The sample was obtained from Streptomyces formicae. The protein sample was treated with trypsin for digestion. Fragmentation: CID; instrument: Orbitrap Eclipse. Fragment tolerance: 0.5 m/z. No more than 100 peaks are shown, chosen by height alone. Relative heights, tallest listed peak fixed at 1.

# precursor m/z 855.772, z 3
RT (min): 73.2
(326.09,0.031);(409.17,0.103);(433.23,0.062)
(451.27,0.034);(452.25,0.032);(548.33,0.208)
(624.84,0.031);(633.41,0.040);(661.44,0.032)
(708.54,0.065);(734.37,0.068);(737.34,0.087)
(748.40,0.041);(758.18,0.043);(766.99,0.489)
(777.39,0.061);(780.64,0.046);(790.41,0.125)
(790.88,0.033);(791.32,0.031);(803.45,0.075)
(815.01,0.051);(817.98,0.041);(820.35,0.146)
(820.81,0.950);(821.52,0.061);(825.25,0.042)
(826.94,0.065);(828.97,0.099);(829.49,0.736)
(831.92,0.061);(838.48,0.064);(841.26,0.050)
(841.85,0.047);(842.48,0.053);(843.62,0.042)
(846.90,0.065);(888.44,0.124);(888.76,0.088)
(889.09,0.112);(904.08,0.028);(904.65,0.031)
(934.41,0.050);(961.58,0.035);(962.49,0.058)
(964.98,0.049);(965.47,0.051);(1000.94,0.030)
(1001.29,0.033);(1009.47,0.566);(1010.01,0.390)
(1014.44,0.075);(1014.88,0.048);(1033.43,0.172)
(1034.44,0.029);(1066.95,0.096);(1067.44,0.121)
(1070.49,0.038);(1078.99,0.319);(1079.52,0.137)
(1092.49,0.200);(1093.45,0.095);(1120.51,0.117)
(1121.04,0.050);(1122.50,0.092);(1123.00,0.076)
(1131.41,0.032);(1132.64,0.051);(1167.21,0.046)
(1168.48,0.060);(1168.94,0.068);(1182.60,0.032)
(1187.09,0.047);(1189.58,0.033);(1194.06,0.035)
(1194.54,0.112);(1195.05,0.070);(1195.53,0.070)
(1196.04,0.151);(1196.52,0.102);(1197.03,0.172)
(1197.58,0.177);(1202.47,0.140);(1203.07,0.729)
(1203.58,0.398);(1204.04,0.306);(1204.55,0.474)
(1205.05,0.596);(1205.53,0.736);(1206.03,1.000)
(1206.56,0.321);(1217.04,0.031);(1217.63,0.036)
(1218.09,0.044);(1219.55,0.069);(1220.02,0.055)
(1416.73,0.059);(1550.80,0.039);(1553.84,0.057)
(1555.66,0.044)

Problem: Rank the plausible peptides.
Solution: (tmtpro)-QDLENEVGQRPTWAVESFR (99%)

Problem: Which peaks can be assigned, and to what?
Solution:
409.17  y3
433.23  b1
548.33  b2
624.84  y10 2+
633.41  a3
661.44  b3
737.34  b10 2+
766.99  y13 2+
790.41  b4
888.44  y15 2+
964.98  b14 2+
1009.47  y17 2+
1033.43  b6
1034.44  b6 isotope
1067.44  y18 2+
1078.99  b16 2+
1092.49  y9
1093.45  y9 isotope
1122.50  b17 2+
1132.64  b7
1189.58  b8
1196.04  b18 2+

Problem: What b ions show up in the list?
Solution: b1, b2, b3, b4, b6, b7, b8, b10, b14, b16, b17 and b18.

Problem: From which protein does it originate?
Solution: carbonic anhydrase (KY5_2073, A0A291Q5S9), residues 124 to 142.